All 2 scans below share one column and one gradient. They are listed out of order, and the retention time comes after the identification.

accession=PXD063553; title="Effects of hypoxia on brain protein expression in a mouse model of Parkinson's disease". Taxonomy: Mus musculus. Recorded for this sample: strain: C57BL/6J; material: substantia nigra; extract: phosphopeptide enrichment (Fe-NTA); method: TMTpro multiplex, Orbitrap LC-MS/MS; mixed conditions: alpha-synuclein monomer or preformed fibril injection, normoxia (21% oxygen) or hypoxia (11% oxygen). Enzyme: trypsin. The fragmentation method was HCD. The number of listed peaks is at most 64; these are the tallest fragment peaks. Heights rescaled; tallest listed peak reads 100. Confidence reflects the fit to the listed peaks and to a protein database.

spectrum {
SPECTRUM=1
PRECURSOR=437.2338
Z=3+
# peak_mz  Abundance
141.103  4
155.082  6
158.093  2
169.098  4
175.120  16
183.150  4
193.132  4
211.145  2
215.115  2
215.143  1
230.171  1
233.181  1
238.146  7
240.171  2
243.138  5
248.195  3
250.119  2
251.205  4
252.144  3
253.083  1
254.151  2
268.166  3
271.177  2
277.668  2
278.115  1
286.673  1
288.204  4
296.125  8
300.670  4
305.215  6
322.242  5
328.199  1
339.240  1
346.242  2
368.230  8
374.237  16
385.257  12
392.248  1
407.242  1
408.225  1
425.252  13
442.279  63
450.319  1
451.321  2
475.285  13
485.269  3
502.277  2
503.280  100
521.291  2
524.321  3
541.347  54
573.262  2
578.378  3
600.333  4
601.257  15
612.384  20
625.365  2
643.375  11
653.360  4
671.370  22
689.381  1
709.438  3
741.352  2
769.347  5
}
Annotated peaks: 175.120 y1, 288.204 y2, 385.257 y3, 193.132 y3 2+, 442.279 y4, 541.347 y5, 271.177 y5 2+, 612.384 y6, 709.438 y7, 601.257 b2, 769.347 b4, 158.093 y1-NH3, 368.230 y3-NH3, 425.252 y4-NH3, 524.321 y5-NH3, 503.280 b2-H3PO4, 600.333 b3-H3PO4, 671.370 b4-H3PO4, 573.262 a2, 741.352 a4, 141.103 int PA-CO, 155.082 int GP, 169.098 int PA, 183.150 int PL-CO, 211.145 int PL, 254.151 int VGP, 268.166 int PAV, 305.215 tag ion
Rank 1: (+304.21)-S(+79.97)EPAVGPLR - very strong, 99%
RT (min): 38.1

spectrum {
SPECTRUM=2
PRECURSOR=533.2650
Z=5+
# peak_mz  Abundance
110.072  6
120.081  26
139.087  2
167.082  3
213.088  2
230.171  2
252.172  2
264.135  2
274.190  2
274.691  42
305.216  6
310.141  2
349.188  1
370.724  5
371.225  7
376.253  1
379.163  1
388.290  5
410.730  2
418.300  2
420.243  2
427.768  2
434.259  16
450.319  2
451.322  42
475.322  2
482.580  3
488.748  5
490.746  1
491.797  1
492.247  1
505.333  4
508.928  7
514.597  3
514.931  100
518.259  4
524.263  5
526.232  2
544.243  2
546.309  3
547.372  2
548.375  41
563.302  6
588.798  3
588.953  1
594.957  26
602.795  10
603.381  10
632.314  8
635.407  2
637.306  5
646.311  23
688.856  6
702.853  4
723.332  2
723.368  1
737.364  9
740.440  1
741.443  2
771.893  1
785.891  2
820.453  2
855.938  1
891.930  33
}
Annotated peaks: 451.322 y1, 548.375 y2, 274.691 y2 2+, 635.407 y3, 546.309 y7 2+, 434.259 b1, 563.302 b2, 723.332 b3, 488.748 b5 2+, 602.795 b7 2+, 646.311 b8 2+, 702.853 b9 2+, 637.306 b8-H2O 2+, 737.364 b10-H3PO4 2+, 785.891 b11-H3PO4 2+, 891.930 b13-H3PO4 2+, 213.088 int PD, 310.141 int PPD, 544.243 int PPDFS, 120.081 imm. F, 305.216 tag ion
Rank 1: (+304.21)-EEC(+57.02)PRPMSIS(+79.97)PPDFSPK(+304.21) - strong, 95%
RT (min): 66.2